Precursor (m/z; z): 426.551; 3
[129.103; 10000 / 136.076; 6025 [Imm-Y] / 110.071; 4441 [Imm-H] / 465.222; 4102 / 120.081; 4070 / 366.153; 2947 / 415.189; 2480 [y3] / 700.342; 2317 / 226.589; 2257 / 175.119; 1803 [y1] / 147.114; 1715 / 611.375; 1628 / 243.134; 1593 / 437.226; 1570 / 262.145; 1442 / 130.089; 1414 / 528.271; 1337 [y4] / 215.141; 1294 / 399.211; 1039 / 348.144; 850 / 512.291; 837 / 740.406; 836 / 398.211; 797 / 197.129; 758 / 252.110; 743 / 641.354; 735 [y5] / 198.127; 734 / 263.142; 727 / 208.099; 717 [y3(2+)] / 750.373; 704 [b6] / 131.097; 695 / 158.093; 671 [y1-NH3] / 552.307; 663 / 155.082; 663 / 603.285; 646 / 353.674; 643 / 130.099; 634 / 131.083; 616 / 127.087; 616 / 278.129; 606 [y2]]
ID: YKESELIHCR
ID confidence: 0.99
Competing matches: nothing close
Modified residues: none; Calculated monoisotopic mass: 1276.6234 Da; Bond coverage: 5 of 9; Protein match: Chlorophyll a-b binding protein 6, chloroplastic (LHCA1, Q01667); Residues: 83-92; Protein's organism: Arabidopsis thaliana; Stretches of unproven order: Y1-E5

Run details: Organism: Arabidopsis thaliana. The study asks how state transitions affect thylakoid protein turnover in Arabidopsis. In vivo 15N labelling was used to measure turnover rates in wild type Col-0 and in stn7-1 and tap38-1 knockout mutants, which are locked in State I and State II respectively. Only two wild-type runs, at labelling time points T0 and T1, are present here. The proteins underwent trypsin digestion. The spectra come from Orbitrap Exploris 240, and fragmentation was by HCD.